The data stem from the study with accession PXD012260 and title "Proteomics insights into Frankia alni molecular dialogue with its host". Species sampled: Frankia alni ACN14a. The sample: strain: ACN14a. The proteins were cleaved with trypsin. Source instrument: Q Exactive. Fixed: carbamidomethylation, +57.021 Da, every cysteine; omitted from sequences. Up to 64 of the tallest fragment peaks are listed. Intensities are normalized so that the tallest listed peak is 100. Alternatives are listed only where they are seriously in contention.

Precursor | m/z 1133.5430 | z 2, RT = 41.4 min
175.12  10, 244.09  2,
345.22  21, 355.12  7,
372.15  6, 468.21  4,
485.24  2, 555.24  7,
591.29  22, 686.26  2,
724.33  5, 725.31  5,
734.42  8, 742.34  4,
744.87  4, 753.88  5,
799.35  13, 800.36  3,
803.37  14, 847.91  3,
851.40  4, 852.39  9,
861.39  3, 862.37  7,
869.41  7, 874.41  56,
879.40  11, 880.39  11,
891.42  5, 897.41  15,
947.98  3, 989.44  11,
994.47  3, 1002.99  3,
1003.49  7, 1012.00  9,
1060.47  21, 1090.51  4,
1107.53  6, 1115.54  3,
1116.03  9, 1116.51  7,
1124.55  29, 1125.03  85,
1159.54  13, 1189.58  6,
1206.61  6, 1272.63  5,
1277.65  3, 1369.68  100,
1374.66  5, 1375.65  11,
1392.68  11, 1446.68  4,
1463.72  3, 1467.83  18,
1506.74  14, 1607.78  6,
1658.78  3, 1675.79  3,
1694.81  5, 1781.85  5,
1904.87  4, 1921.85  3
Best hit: QDQLSSTHPIVADAPDMDAVR (prob. 0.99)
Mods: none
Molecular formula: C94H152N28O35S
Calculated mass: 2265.0696 Da
Precursor mass error: +0.8 ppm
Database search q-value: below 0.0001
From protein: Aminopeptidase N (FRAAL1858, Q0RPM3)
Organism: Frankia alni
Measured neutral mass: 2265.071 Da
Assignments: 1369.68 -> y13, 1125.03 -> precursor-NH3 2+, 874.41 -> y8, 1124.55 -> precursor-H2O 2+, 591.29 -> y5, 1060.47 -> y10, 345.22 -> y3, 897.41 -> b8, 1506.74 -> y14, 803.37 -> y7, 1159.54 -> y11, 879.40 -> b8-H2O, 880.39 -> b8-NH3, 989.44 -> y9, 1375.65 -> b13-NH3, 1392.68 -> b13, 175.12 -> y1, 1012.00 -> y19 2+, 555.24 -> b5-NH3, 1003.49 -> y19-NH3 2+, 355.12 -> b3-NH3, 869.41 -> a8, 1206.61 -> b11, 1107.53 -> b10, 1189.58 -> b11-NH3, 372.15 -> b3, 1607.78 -> y15, 891.42 -> y17 2+, 1694.81 -> y16, 753.88 -> y14 2+, 1781.85 -> y17, 1272.63 -> y12, 1374.66 -> b13-H2O, 744.87 -> y14-H2O 2+, 1090.51 -> b10-NH3, 468.21 -> b4-NH3, 1446.68 -> b14-NH3, 742.34 -> b7-H2O, 947.98 -> y18 2+, 1658.78 -> b16-NH3, 847.91 -> y16 2+, 1463.72 -> b14, 1921.85 -> b18, 1675.79 -> b16, 994.47 -> b9, 1277.65 -> b12, 1002.99 -> y19-H2O 2+, 244.09 -> b2, 485.24 -> b4